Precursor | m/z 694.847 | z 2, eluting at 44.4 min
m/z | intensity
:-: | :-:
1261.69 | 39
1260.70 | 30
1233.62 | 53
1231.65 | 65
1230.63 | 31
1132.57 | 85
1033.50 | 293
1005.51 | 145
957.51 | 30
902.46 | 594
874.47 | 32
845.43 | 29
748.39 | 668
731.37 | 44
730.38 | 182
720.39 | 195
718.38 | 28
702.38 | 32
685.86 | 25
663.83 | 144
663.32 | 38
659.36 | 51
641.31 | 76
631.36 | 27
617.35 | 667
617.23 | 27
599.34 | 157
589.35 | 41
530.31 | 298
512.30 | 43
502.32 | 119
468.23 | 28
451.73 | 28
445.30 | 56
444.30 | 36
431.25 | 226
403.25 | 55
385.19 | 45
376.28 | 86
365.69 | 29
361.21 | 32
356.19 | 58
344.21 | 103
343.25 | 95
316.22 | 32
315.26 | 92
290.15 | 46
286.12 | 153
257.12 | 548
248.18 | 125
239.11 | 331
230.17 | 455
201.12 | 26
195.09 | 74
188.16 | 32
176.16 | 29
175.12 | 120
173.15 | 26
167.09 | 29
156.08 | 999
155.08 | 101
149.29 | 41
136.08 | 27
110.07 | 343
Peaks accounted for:
y1+ 156.08
b5+ 748.39
b4+ 617.35
b7+ 902.46
y2+ 257.12
whole tag 230.17
imm. H 110.07
y2-H2O+ 239.11
b3+ 530.31
b8+ 1033.50
b2+ 431.25
a5+ 720.39
b5-H2O+ 730.38
b4-H2O+ 599.34
MPG internal 286.12
a8+ 1005.51
a3+ 502.32
b1+ 344.21
PG internal 155.08
b9+ 1132.57
y6+ 641.31
y3+ 356.19
a2+ 403.25
b10+ 1233.62
PGMV internal 385.19
b3-H2O+ 512.30
a4+ 589.35
a1+ 316.22
b6+ 845.43
VT internal 201.12
Plausible peptides:
- (tmt)-NSVSMPGMVTH | firm, 99%
Modifications: a TMT 6/10/11-plex tag on the N-terminus; Theoretical neutral mass: 1387.6791 Da; Intensity explained: 81%; Protein: Triple functional domain protein (Trio, Q0KL02); Location: 1091-1101; Protein's organism: Mus musculus; Neutral mass: 1387.679 Da

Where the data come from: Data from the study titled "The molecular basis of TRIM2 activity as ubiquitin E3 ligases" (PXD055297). Species in the dataset: Homo sapiens and Mus musculus. The sample: method: TMT isobaric labelling, high pH reversed-phase fractionation, nanoLC-MS/MS DDA; fraction: fraction 10. Enzyme used for proteolysis: trypsin. Spectra were acquired by HCD fragmentation.